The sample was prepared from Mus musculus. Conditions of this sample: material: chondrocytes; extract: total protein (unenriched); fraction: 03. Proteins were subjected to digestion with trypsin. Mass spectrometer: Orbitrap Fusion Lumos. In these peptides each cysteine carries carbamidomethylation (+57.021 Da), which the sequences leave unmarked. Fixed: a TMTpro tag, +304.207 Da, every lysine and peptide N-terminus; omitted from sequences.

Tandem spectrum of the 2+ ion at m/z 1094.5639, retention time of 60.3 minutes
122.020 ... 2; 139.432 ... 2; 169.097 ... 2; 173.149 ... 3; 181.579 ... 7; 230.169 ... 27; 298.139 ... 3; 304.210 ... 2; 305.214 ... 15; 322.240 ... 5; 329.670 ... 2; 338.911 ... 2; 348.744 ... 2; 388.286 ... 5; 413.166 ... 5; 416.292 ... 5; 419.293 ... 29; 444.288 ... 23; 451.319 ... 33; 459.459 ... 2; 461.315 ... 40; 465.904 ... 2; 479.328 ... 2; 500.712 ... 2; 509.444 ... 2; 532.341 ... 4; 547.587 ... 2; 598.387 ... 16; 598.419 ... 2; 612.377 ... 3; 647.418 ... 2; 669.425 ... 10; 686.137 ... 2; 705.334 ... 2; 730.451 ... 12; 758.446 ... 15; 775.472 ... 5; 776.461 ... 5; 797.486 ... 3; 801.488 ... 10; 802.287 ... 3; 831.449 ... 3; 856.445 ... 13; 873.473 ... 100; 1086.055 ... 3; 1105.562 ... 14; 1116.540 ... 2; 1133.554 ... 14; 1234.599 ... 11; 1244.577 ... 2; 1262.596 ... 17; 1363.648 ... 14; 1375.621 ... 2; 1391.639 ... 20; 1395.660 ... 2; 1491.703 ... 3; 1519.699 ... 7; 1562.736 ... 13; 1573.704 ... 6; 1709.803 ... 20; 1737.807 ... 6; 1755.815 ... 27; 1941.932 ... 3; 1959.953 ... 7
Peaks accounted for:
451.319,y1 +K
598.387,y2 +F
669.425,y3 +A
797.486,y4 +Q
461.315,b1 +R
758.446,b4 +PAE
873.473,b5 +D
1133.554,b7 +ME
1262.596,b8 +E
1391.639,b9 +E
1519.699,b10 +Q
1737.807,b12 +AF
1709.803,y12-H2O
612.377,b3-NH3
856.445,b5-NH3
1244.577,b8-H2O
1573.704,b11-NH3
730.451,a4
1105.562,a7
1234.599,a8
1363.648,a9
1491.703,a10
1086.055,precursor-NH3²⁺
169.097,internal PA
298.139,internal PAE
413.166,internal PAED
305.214,whole tag
Proposed sequence: RPAEDMEEEQAFK (high)
Mods: only the fixed ones; Calculated mass: 2187.1127 Da; Bonds covered: 9 of 12; Protein: Heterogeneous nuclear ribonucleoprotein K (Hnrnpk, P61979); Taxon: Mus musculus; Neutral mass: 2187.113 Da; Residues whose order the peaks leave open: P2-E4, M6-E7